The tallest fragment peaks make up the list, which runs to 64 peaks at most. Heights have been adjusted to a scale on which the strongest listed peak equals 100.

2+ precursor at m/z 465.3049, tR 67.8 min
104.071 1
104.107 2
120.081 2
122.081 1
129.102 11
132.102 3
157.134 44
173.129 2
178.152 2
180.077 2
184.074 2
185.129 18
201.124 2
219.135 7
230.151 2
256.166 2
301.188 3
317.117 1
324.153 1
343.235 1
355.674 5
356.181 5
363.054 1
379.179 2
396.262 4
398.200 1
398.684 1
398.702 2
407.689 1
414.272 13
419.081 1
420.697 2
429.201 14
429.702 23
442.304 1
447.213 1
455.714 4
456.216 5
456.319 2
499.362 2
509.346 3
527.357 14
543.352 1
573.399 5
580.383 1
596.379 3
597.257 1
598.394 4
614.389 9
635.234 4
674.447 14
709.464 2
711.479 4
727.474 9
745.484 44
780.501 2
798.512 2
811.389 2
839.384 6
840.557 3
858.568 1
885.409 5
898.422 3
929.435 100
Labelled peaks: y1 132.10; y2 219.14; y5 573.40; y6 674.45; y7 745.48; y8 858.57; b2 185.13; b3 256.17; b6 598.39; b7 711.48; b8 798.51; y2-H2O 201.12; y7-H2O 727.47; y8-H2O 840.56; b6-H2O 580.38; b8-H2O 780.50; a2 157.13; int ATK 301.19; int TKL 343.24; int LATK 414.27; int KLLS 442.30; int TKLL 456.32
Match: ALATKLLSL [99%]
Mods: none; Error: -0.5 ppm; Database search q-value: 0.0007; Source protein: Pseudouridylate synthase TRUB1 (TRUB1, Q8WWH5); Location: 60-68; Stretches of unproven order: K5-L6

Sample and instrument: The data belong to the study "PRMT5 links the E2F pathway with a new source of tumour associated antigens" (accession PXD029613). The origin of the sample is Homo sapiens. Sample conditions: strain: HCT116; material: colon cancer cells. Which protease was used? None; the peptides were measured undigested. Data acquired on Orbitrap Fusion Lumos.